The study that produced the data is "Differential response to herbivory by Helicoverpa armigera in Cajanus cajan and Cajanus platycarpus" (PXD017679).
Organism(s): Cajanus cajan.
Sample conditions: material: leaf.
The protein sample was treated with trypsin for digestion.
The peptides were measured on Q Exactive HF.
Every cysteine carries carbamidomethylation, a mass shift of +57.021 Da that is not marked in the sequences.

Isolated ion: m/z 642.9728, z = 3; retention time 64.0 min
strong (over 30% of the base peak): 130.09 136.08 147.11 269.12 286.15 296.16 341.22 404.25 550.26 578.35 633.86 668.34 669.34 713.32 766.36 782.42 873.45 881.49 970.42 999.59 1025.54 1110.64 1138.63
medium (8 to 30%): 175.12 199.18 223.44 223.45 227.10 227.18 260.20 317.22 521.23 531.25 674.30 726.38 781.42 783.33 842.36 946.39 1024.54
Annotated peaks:
| m/z | ion |
|---|---|
| 175.12 | y1 |
| 550.26 | y6 |
| 713.32 | y7 |
| 842.36 | y8 |
| 970.42 | y10 |
| 521.23 | y11 2+ |
| 674.30 | b7 |
| 341.22 | internal-VLAG |
| 136.08 | imm(Y) |
Proposed sequence: ASGQ(+0.98)DTIVLAGAEYGSGSSR [80%]
Observed mass: 1925.897 Da